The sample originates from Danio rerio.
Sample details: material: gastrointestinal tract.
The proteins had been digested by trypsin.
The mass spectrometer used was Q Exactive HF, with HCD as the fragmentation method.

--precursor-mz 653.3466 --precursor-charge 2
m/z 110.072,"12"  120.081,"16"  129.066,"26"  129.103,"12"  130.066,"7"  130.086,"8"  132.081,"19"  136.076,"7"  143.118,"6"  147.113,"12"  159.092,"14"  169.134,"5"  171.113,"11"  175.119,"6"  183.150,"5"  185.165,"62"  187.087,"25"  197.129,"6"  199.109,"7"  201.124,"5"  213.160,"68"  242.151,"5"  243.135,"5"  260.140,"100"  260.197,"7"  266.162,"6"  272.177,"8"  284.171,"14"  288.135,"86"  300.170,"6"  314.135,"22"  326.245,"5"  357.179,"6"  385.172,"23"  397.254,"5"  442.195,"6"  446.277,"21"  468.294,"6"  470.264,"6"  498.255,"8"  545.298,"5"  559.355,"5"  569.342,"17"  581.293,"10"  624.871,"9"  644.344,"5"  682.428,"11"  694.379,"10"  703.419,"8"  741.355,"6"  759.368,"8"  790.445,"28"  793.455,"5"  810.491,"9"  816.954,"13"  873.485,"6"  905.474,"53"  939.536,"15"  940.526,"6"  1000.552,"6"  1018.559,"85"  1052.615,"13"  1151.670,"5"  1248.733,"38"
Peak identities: 147.113 y1+ +K | 260.197 y2+ +L | 446.277 y3+ +W | 559.355 y4+ +I | 703.419 y6+ +GS | 790.445 y7+ +S | 905.474 y8+ +D | 1018.559 y9+ +L | 288.135 b2+ +TW | 129.103 y1-H2O+ | 130.086 y1-NH3+ | 1000.552 y9-H2O+ | 260.140 a2+ | 644.344 prec-H2O++ | 201.124 internal SI | 272.177 internal WL-CO | 300.170 internal WL | 159.092 imm. W
Match: TWLDSGSIWLK
Confidence: near certain
Next best: none found
Chemical formula: C62H92N14O17
Calculated monoisotopic mass: 1304.6765 Da
Error: +1.7 ppm
Share of listed intensity explained: 44%
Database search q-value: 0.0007
Precursor neutral mass: 1304.679 Da
Residues whose order the peaks leave open: T1-W2, G6-S7
Another precursor seems to contribute: IVLPTDAPVLEQITALHK [z=3] - 213.160 b2+ | 284.171 y2+ | 326.245 b3+ | 397.254 y3+ | 468.294 y4+ | 569.342 y5+ | 682.428 y6+ | 1052.615 y9+ | 1248.733 y11+